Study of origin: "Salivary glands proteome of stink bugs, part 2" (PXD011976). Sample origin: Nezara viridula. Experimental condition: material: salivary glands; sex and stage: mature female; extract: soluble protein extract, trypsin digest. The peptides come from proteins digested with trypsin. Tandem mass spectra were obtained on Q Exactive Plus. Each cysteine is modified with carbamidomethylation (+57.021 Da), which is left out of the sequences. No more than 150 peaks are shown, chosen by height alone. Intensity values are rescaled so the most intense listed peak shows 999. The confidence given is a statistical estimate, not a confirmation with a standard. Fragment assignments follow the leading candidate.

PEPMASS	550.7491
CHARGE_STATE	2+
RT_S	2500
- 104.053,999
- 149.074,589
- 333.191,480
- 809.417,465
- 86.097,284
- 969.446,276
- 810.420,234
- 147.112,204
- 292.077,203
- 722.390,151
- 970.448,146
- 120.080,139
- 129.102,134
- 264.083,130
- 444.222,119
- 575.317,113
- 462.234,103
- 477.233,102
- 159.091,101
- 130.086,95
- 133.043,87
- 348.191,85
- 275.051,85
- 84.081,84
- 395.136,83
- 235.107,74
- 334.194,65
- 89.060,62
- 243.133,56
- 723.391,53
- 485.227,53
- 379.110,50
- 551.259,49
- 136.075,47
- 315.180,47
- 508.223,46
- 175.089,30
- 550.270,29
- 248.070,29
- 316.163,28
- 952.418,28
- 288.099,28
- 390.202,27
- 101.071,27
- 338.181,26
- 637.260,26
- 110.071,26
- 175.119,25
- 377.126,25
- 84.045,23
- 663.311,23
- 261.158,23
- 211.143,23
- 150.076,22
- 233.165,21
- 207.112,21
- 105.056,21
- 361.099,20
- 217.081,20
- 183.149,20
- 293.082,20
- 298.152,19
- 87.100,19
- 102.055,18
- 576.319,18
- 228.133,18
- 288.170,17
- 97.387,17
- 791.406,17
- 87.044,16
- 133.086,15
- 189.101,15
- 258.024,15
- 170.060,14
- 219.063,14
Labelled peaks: 104.05 [Imm-M], 333.19 [y2], 809.42 [y6], 86.10 [Imm-L/I], 969.45 [y7], 810.42 [y6 iso1], 147.11 [y1], 292.08 [b2], 722.39 [y5], 970.45 [y7 iso1], 120.08 [Imm-F], 129.10 [y1-H2O], 264.08 [a2], 444.22 [y3-H2O], 575.32 [y4], 462.23 [y3], 477.23 [int(SFLE)], 159.09 [Imm-W], 130.09 [y1-NH3], 133.04 [Imm-C(cam)], 348.19 [int(SFL)], 84.08 [Imm-K-NH3], 395.14 [int(CSF)], 235.11 [int(SF)], 334.19 [y2 iso1], 243.13 [int(LE)], 723.39 [y5 iso1], 485.23 [y7^2], 379.11 [b3], 315.18 [y2-H2O], 508.22 [int(CSFL)], 248.07 [int(CS)], 316.16 [y2-NH3], 952.42 [y7-NH3], 390.20 [int(FLE)], 377.13 [int(CSF-H2O)], 84.05 [Imm-E-H2O], 261.16 [int(FL)], 233.17 [int(FL-CO)], 207.11 [int(SF-CO)], 105.06 [Imm-M iso1], 361.10 [b3-H2O], 293.08 [b2 iso1], 87.10 [Imm-L/I iso1], 102.06 [Imm-E], 576.32 [y4 iso1], 791.41 [y6-H2O]
Best candidate: MCSFLEWK
Match confidence: 0.99
Modifications: only the fixed ones
Chemical formula: C50H73N11O13S2
Calculated mass: 1099.4831 Da
Precursor error: +0.5 ppm
Intensity explained: 81%
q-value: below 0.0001
From protein: AP complex subunit sigma (NEZAVI_LOCUS14171, A0A9P0HQ60)
Residues: 46-53
Taxon: Nezara viridula
Measured neutral mass: 1099.484 Da
Order not shown by the fragments: none